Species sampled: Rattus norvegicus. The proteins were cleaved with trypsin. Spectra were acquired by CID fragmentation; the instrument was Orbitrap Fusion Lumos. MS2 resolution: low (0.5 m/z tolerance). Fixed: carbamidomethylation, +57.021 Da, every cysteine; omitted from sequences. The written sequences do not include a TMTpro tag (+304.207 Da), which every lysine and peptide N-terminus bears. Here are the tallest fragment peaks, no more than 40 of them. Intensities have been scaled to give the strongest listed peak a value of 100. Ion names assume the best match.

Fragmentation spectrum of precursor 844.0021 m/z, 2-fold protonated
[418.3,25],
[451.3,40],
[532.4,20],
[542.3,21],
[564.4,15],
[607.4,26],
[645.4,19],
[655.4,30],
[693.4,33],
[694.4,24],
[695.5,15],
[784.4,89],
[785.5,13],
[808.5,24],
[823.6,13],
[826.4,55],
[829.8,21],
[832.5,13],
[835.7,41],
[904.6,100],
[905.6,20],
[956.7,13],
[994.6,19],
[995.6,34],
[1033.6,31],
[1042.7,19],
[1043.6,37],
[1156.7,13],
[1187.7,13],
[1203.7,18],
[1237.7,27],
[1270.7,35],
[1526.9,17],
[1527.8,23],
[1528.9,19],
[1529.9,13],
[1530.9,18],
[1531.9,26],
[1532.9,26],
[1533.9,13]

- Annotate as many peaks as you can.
  451.3 [y1] | 564.4 [y2] | 693.4 [y3] | 808.5 [y4] | 1042.7 [y6] | 418.3 [b1] | 532.4 [b2] | 645.4 [b3] | 994.6 [b6]

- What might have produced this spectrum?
  INISFDELK (very high, 99%)

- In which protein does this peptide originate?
  GDP-Man:Man(3)GlcNAc(2)-PP-Dol alpha-1,2-mannosyltransferase (Alg11, A6IW88), residues 374 to 382.

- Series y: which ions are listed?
  y1, y2, y3, y4 and y6.

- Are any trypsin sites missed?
  No.

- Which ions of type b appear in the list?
  b1, b2, b3 and b6.